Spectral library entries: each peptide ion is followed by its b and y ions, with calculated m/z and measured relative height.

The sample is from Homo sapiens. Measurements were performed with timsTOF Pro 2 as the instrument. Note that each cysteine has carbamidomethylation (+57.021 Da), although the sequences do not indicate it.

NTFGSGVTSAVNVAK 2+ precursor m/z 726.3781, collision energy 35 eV
218.15|0.24 "y2"; 317.22|0.11 "y3"; 363.17|0.10 "b3"; 420.19|0.25 "b4"; 431.26|0.45 "y4";
530.33|0.19 "y5"; 564.24|0.20 "b6"; 601.37|0.23 "y6"; 663.31|0.23 "b7"; 688.40|0.23 "y7";
764.36|0.10 "b8"; 789.45|1.00 "y8"; 851.39|0.09 "b9"; 888.51|0.20 "y9"; 922.43|0.19 "b10";
945.54|0.32 "y10"; 1021.49|0.16 "b11"; 1032.57|0.20 "y11"; 1089.59|0.37 "y12"; 1135.54|0.17 "b12";
1234.61|0.17 "b13"; 1236.66|0.18 "y13"; 1305.64|0.08 "b14"

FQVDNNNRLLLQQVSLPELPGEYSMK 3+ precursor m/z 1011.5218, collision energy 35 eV
276.13|0.85 "b2"; 490.23|0.49 "b4"; 494.73|0.93 "b8++"; 528.25|0.49 "y4"; 575.78|0.56 "y10++";
604.27|0.39 "b5"; 657.29|0.35 "y5"; 664.36|0.47 "b11++"; 714.31|0.60 "y6"; 792.42|0.74 "b13++";
811.37|0.62 "y7"; 832.36|0.27 "b7"; 841.95|0.90 "b14++"; 885.47|0.51 "b15++"; 909.97|0.53 "y16++";
924.45|0.80 "y8"; 942.01|0.72 "b16++"; 988.46|0.10 "b8"; 1055.06|1.00 "b18++"; 1111.60|0.58 "b19++";
1150.54|0.72 "y10"; 1214.63|0.24 "b10"; 1263.63|0.34 "y11"; 1272.17|0.25 "y22++"; 1327.71|0.23 "b11";
1350.66|0.29 "y12"; 1379.22|0.50 "y24++"; 1455.77|0.25 "b12"